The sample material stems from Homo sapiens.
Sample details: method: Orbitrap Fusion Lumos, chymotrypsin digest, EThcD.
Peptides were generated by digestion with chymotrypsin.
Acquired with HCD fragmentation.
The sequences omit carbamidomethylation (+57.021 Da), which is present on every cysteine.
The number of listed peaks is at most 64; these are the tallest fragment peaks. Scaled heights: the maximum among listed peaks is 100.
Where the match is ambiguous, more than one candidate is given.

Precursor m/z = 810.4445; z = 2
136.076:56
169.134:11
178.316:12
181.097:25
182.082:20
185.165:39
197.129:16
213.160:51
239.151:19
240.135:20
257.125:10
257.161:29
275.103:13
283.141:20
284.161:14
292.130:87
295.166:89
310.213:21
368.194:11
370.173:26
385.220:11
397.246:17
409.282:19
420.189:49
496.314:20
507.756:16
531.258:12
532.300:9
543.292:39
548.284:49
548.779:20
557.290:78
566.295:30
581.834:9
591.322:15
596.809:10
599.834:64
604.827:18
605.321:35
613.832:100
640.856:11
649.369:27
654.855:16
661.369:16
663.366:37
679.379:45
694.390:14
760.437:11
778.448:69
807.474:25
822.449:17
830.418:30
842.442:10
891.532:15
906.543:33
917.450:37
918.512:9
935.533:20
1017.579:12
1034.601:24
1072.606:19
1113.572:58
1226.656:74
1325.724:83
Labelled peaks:
m/z 182.08: y1 +Y
m/z 295.17: y2 +I
m/z 1072.61: y10
m/z 292.13: b2 +YQ
m/z 420.19: b3 +Q
m/z 548.28: b4 +K
m/z 830.42: b7 +PGQ
m/z 917.45: b8 +S
m/z 507.76: b9 2+ +P
m/z 1113.57: b10 +V
m/z 557.29: b10 2+
m/z 1226.66: b11 +L
m/z 613.83: b11 2+
m/z 1325.72: b12 +V
m/z 663.37: b12 2+
m/z 275.10: b2-NH3
m/z 531.26: b4-NH3
m/z 548.78: b10-NH3 2+
m/z 604.83: b11-H2O 2+
m/z 605.32: b11-NH3 2+
m/z 654.86: b12-NH3 2+
m/z 169.13: int PV-CO
m/z 185.17: int VL-CO
m/z 197.13: int PV
m/z 213.16: int VL
m/z 257.13: int QQ
m/z 257.16: int QK
m/z 283.14: int PGQ
m/z 284.16: int SPV
m/z 310.21: int PVL
m/z 370.17: int PGQS
m/z 385.22: int QQK
m/z 397.25: int SPVL
m/z 409.28: int PVLV
m/z 566.30: int PGQSPV
m/z 136.08: immonium Y
Sequences that fit: {"YQQKPGQSPVLVIY": "confident"}
Bond coverage: 10 of 13
Source protein: Immunoglobulin lambda variable 3-1 (IGLV3-1, P01715)
Species: Homo sapiens
Precursor neutral mass: 1618.874 Da
Order taken from the database: Y1-Q2, P5-Q7